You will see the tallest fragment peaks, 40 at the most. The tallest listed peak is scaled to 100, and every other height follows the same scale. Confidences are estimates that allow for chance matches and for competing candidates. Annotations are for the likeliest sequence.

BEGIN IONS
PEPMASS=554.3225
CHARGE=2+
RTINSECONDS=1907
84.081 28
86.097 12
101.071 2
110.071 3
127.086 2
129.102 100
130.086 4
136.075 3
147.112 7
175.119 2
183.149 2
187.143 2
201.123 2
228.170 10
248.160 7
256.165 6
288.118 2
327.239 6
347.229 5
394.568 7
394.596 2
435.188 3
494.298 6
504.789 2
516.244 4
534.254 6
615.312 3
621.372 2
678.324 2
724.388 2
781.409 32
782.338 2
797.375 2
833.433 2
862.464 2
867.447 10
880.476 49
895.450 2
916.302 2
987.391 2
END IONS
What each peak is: imm. K-NH3 84.081; y1-H2O 129.102; y1-NH3 130.086; y1 147.112; b2 228.170; y2 248.160; int. GTE 288.118; b3 327.239; y3 347.229; int. GTEF 435.188; y4 494.298; y9²⁺ 504.789; y6 724.388; y7 781.409; y8-H2O 862.464; y8 880.476
Putative IDs: {"VKVGTEFVTK": "99%"}
Mods: none | Formula: C51H86N12O15 | Theoretical neutral mass: 1106.6336 Da | Error: -2.8 ppm | Observed mass: 1106.630 Da | Residues whose order the peaks leave open: T5-E6

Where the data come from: Organism(s): Schistosoma mansoni. Conditions of this sample: material: esophageal fragment of adult worm; time: adult, 45 days after mouse infection. The digestion used trypsin. Instrument of acquisition: Q Exactive HF.